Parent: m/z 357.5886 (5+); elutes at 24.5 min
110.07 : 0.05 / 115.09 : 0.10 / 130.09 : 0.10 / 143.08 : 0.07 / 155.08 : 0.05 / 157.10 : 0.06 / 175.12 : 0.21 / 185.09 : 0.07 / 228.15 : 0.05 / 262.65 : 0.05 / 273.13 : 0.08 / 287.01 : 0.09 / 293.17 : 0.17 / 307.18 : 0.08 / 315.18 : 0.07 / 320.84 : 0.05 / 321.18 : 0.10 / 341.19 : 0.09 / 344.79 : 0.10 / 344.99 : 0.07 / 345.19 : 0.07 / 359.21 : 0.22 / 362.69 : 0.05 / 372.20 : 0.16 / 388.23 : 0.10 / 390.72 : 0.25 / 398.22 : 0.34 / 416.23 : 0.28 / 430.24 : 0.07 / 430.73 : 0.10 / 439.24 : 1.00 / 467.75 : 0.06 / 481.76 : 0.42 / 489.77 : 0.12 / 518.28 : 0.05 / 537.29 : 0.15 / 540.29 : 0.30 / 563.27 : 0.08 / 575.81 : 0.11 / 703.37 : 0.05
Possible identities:
- RASTM[Oxidation]AATTPSRPAGHR 99%
Formula: C71H122N28O24S | Theoretical neutral mass: 1782.8907 Da | Precursor error: +8.9 ppm | Source protein: Protein CIMAP1D (CIMAP1D, Q3SX64) | Protein positions: 267-283 | Neutral mass: 1782.907 Da
Assignments: H immonium at 110.07; internal AA-CO at 115.09; internal AA at 143.08; internal PS-CO at 157.10; y(1) at 175.12; internal PS at 185.09; b(2) at 228.15; b(5)-H2O 2+ at 273.13; y(8) 3+ at 293.17; b(3) at 315.18; precursor-CH4SO 5+ at 344.79; precursor-CH4SO 5+ 13C at 344.99; precursor-CH4SO 5+ 13C2 at 345.19; a(4) at 388.23; y(7) 2+ at 390.72; b(4)-H2O at 398.22; b(4) at 416.23; y(8)-H2O 2+ at 430.24; y(8)-NH3 2+ at 430.73; y(8) 2+ at 439.24; y(9) 2+ at 489.77; y(5) at 537.29; y(10) 2+ at 540.29; b(5) at 563.27; y(11) 2+ at 575.81

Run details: The origin of the sample is Homo sapiens. The proteins had been digested by trypsin. The spectra were recorded with HCD fragmentation.